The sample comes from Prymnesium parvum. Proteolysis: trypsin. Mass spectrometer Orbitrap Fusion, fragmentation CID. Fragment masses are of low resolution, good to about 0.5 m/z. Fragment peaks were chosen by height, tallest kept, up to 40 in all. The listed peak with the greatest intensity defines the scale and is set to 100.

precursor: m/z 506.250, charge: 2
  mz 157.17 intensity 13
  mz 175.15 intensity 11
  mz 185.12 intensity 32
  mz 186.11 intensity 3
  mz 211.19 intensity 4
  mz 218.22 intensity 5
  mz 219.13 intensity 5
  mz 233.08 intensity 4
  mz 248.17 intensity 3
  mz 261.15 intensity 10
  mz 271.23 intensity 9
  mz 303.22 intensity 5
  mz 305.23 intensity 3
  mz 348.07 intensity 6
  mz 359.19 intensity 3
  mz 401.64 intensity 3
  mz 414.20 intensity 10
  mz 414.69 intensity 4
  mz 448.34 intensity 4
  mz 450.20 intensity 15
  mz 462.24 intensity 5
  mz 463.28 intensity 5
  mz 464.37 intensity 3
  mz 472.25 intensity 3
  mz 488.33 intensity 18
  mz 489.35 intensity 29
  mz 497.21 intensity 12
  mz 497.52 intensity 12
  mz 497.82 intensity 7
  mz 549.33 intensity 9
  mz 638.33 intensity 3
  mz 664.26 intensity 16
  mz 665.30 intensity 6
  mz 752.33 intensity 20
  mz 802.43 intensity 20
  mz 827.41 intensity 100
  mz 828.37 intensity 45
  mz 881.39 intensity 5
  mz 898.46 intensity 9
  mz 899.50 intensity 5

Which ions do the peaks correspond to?
ion	m/z
y(2)	218.22
y(4)	448.34
y(5)	549.33
y(6)	664.26
y(7)	827.41
y(7)(2+)	414.20
y(8)	898.46
y(8)(2+)	450.20
b(2)	185.12
b(3)	348.07
b(4)	463.28
b(6)	665.30
y(8)-NH3	881.39
a(2)	157.17
p-H2O(2+)	497.21
y(7)+i	828.37
y(8)+i	899.50

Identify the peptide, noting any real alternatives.
LAYDTTEAK (prob. 0.99)

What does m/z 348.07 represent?
Assignment for m/z 348.07: b(3), i.e. the first 3 residues (LAY), charge 1+.

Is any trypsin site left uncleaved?
None present.

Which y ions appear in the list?
y2, y4, y5, y6, y7 and y8.